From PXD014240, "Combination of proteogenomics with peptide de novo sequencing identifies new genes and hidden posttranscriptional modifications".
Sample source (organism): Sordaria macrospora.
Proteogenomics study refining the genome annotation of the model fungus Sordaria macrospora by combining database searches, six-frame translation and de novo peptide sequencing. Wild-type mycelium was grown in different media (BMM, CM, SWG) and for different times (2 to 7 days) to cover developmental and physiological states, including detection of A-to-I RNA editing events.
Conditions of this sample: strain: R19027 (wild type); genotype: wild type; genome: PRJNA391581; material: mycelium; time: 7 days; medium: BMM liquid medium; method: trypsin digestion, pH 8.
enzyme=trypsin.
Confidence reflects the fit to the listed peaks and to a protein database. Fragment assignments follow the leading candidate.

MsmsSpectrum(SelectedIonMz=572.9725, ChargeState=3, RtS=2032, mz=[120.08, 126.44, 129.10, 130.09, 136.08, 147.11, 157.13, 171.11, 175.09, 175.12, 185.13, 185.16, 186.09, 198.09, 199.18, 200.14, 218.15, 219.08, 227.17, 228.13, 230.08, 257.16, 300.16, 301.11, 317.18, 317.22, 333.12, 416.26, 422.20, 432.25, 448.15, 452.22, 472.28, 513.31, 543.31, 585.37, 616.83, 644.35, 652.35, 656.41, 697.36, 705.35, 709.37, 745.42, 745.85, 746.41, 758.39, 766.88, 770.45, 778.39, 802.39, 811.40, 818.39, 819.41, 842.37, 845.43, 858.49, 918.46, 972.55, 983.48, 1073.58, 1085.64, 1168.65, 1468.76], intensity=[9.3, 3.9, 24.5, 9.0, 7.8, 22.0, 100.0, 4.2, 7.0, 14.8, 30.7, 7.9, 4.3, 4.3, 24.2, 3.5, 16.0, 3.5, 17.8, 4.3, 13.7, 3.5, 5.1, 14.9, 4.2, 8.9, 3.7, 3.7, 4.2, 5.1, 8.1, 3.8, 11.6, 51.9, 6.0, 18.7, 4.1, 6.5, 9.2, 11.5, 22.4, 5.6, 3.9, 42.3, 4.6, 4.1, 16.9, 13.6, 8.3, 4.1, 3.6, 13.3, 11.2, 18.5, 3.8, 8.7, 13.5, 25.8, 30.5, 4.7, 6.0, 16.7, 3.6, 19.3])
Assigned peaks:
- a2, 157.13
- y7, 745.42
- b2, 185.13
- y9, 972.55
- y1-H2O, 129.10
- y1, 147.11
- y14-NH3++, 758.39
- y10, 1085.64
- y2, 218.15
- DNA internal, 301.11
- DN internal, 230.08
- y14++, 766.88
- y8, 858.49
- y12++, 652.35
- y1-NH3, 130.09
- y3, 317.22
- DNAM[Oxidation] internal, 448.15
- y10++, 543.31
- y4, 432.25
- b3, 300.16
- NA internal, 186.09
- LN internal, 228.13
- IG internal, 171.11
- y11++, 616.83
- y13++, 709.37
- b8-NH3, 842.37
- NAM[Oxidation] internal, 333.12
- y2-H2O, 200.14
- AM[Oxidation] internal, 219.08
- QK internal, 257.16
Best candidate: ALDNAM[Oxidation]LNIGQKDVAK
Estimated probability: 99%
Calculated mass: 1715.8876 Da | Mass error: +4.7 ppm | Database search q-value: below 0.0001 | From protein: Alpha-1,4 glucan phosphorylase (SMACR_09126, A0A8S8ZGG3) | Protein positions: 147-162 | Taxon: Sordaria macrospora | Precursor neutral mass: 1715.896 Da | Order not fixed by the main ion series: A1-L2, G10-K12
Another precursor seems to contribute: RTTLIANTSNMPVAAR, charge 3, m/z 572.65; its peaks: y1 175.12, y4 416.26, b4 472.28, y5 513.31, y6 644.35, b6 656.41, b7 770.45, y8 845.43